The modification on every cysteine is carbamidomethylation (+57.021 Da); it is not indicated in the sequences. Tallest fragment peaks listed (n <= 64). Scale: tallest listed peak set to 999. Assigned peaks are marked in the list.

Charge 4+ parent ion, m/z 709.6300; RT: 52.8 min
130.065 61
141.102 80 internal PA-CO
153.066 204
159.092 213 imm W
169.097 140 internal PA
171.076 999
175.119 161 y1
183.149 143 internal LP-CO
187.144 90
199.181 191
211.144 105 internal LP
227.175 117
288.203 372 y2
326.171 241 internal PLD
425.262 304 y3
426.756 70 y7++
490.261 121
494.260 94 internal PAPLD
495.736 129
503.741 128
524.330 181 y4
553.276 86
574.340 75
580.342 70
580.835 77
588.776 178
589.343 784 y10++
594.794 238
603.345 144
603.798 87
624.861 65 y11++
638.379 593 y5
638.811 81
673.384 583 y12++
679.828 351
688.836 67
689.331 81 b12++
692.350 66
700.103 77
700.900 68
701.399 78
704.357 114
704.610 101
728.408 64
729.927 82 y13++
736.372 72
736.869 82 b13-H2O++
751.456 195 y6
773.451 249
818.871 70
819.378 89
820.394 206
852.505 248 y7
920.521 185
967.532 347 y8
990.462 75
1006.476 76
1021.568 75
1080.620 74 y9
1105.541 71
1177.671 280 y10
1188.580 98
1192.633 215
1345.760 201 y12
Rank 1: (ac)-EPAIHSEGQWVTLPAPLDTINVHLR 0.90
Chemical formula: C128H199N35O38
Share of listed intensity explained: 51%
Protein: Lysosomal alpha-glucosidase (GAA, P10253)
Position in protein: 795-819
Residues whose order the peaks leave open: E1-T12

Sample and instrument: The sample was sourced from Homo sapiens. Proteolysis was carried out with trypsin. Frag. method: HCD.